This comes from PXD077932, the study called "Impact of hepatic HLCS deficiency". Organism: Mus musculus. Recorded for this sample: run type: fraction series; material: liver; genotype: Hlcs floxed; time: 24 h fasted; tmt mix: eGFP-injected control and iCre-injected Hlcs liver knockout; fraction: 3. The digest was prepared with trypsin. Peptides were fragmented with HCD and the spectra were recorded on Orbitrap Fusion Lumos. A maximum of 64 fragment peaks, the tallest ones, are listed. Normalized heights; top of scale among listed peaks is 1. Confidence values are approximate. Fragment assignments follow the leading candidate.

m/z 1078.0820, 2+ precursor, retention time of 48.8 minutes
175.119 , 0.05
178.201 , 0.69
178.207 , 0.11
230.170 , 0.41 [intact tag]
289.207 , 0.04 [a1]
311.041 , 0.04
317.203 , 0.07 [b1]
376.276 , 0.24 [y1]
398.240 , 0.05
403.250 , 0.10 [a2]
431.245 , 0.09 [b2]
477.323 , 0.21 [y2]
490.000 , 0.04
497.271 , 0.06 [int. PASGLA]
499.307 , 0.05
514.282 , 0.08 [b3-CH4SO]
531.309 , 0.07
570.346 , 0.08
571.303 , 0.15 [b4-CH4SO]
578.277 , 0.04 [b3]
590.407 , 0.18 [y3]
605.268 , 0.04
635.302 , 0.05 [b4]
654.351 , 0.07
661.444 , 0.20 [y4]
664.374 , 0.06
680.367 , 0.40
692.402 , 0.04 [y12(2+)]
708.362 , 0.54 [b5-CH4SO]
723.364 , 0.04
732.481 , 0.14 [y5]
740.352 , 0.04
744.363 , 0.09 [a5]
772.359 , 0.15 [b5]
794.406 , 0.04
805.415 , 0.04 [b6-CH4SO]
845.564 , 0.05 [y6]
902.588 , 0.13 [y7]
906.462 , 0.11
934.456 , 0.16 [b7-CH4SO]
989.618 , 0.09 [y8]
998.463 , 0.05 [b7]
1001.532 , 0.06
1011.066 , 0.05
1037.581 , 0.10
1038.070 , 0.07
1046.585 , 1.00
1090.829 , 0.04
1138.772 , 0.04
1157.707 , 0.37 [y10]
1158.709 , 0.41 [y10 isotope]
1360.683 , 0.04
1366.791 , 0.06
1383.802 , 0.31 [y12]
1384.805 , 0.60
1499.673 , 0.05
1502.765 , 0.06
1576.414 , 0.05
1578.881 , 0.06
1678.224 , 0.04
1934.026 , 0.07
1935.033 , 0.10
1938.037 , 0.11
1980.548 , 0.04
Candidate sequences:
1. (tmt)-SNM(ox)GHPEPASGLAALTK(tmt) [0.99]
Mods: a TMT 6/10/11-plex tag on the N-terminus, oxidation on M3 and a TMT 6/10/11-plex tag on K17
Chemical formula: C87[13C]8H157N23[15N]2O29S
Precursor error: -0.7 ppm
Matched intensity: 49%
Bonds covered: 14 of 16
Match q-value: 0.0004
Species: Mus musculus
Observed mass: 2154.149 Da
Order not fixed by the main ion series: P6-E7, P8-A9